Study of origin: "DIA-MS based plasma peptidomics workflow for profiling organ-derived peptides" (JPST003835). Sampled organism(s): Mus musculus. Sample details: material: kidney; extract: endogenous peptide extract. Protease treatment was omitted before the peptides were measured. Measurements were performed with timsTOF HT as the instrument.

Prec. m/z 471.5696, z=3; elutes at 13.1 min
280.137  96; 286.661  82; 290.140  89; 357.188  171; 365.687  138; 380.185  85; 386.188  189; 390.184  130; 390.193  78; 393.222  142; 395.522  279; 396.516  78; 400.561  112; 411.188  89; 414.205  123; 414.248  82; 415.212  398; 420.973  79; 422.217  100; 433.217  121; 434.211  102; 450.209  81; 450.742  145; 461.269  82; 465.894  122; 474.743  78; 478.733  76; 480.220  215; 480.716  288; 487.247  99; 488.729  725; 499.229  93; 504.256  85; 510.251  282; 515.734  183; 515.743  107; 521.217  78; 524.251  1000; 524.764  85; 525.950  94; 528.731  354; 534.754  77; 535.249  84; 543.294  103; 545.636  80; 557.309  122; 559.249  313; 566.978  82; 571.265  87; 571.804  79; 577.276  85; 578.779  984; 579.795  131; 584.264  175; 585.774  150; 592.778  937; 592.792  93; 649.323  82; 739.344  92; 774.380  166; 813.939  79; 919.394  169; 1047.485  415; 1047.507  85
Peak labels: 286.66 = b5++; 774.38 = b7 +DS; 488.73 = b9++ +MA; 1047.49 = b10 +A; 524.25 = b10++; 592.78 = b11++ +H; 649.32 = b12++ +L; 480.22 = b9-NH3++; 515.73 = b10-NH3++; 584.26 = b11-NH3++; 465.89 = p-NH3+++; 357.19 = int REA; 393.22 = int AAHL
Ranking: {"KSREADSMAAHLP": 0.99}
PTMs: none
Precursor mass error: -0.6 ppm
Backbone bonds with an ion: 6 of 12
Protein: MAP3K12-binding inhibitory protein 1 (Mbip, Q99LQ1)
Location: 329-341
Species: Mus musculus